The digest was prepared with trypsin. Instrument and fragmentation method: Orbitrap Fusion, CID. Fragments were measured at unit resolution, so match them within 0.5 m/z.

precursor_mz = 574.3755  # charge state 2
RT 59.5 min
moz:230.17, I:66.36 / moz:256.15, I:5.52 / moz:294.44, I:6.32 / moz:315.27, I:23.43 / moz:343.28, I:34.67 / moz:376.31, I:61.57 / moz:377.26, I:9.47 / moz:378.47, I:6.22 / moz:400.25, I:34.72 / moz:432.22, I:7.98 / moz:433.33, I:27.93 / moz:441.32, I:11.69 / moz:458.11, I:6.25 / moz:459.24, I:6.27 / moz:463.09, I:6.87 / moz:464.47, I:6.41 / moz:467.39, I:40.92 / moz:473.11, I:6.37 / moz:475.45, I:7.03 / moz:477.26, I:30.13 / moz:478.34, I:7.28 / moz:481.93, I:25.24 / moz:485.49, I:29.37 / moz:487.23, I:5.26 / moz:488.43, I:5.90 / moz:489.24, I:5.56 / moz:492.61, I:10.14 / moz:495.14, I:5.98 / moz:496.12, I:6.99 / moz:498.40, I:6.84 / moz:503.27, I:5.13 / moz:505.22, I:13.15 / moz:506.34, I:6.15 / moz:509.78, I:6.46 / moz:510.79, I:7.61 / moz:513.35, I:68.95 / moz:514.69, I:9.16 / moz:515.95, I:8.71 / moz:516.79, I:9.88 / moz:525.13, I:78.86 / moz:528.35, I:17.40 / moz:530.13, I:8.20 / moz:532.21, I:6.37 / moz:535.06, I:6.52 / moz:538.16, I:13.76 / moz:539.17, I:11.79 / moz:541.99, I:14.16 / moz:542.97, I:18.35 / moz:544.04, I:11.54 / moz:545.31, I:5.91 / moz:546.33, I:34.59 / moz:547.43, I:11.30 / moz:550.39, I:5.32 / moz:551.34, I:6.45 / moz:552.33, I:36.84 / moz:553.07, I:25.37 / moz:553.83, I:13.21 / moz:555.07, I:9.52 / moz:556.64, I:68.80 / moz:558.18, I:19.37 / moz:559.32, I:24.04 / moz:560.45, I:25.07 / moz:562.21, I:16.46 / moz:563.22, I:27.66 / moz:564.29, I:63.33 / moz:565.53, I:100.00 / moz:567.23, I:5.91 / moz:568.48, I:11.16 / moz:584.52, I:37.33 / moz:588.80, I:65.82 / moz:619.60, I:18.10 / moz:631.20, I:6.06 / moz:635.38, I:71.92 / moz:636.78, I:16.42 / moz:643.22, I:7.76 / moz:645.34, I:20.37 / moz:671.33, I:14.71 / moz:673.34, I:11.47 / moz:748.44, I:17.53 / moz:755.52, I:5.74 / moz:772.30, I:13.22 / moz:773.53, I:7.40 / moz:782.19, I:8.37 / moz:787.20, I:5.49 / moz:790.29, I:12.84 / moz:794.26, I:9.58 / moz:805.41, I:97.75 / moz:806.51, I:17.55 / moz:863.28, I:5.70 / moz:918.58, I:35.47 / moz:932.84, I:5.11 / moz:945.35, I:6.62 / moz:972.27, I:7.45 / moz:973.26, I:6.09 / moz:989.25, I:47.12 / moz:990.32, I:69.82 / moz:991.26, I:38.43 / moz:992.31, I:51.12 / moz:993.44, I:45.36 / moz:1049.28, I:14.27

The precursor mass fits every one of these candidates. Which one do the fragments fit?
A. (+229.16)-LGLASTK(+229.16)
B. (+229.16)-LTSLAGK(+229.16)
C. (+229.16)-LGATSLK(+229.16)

The answer is A. Matches (b and y ions) = 12 for A, 5 for B and 7 for C.

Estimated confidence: very strong
Fragment ions:
p-18^2: 565.53
y6: 805.41
y4: 635.38
b3: 513.35
y3: 564.29
y1: 376.31
b4: 584.52
b2: 400.25
b1: 343.28
y2: 477.26
a1: 315.27
y6+i: 806.51
y5: 748.44
b5: 671.33
y1+i: 377.26
y2+i: 478.34
y2-18: 459.24